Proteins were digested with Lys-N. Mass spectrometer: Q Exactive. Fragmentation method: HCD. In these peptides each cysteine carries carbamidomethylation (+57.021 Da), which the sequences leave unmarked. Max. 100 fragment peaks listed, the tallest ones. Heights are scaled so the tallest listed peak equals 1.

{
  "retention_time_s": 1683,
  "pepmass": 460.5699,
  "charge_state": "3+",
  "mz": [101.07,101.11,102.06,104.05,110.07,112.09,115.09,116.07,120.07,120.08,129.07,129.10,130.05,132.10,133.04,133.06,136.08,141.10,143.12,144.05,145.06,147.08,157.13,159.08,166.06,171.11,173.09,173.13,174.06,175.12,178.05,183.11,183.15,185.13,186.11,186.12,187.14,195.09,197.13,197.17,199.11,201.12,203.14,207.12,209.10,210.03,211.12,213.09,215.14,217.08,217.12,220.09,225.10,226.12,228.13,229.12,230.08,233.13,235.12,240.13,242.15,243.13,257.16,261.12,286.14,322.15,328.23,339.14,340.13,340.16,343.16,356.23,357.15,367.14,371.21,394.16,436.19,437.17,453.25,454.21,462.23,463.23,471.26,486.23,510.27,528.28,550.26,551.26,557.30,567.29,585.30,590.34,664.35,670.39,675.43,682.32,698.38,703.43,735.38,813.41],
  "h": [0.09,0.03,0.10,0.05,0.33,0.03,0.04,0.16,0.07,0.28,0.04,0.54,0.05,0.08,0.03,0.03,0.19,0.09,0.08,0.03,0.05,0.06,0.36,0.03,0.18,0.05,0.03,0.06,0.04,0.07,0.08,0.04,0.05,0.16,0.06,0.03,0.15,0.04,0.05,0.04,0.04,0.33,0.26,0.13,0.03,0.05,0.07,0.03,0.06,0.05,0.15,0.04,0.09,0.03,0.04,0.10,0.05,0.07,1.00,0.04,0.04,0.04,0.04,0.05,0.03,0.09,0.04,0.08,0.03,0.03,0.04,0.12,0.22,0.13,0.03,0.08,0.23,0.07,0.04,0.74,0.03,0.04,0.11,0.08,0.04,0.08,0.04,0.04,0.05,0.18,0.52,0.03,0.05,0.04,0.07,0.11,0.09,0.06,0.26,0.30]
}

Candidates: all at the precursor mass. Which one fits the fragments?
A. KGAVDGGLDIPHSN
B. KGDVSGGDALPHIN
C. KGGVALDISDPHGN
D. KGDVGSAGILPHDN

Answer A: KGAVDGGLDIPHSN. Number of matched b and y ions: 14 for A, 2 for B, 2 for C and 3 for D.

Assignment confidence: secure, 99%
Assignments: a1+ = 101.11 | imm(H) = 110.07 | y1+ = 133.06 | b2+ = 186.12 | y2+ = 220.09 | internal GAV = 228.13 | internal DGG = 230.08 | b3-NH3+ = 240.13 | b3+ = 257.16 | internal AVD = 286.14 | internal PHS = 322.15 | a4+ = 328.23 | y3-H2O+ = 339.14 | y3-NH3+ = 340.13 | internal GAVD = 343.16 | b4+ = 356.23 | y3+ = 357.15 | y4-H2O+ = 436.19 | y4-NH3+ = 437.17 | b5-H2O+ = 453.25 | y4+ = 454.21 | internal DIPH = 463.23 | b5+ = 471.26 | b6-H2O+ = 510.27 | b6+ = 528.28 | y5-NH3+ = 550.26 | a7+ = 557.30 | y5+ = 567.29 | b7+ = 585.30 | a8+ = 670.39 | y6+ = 682.32 | b8+ = 698.38 | b9+ = 813.41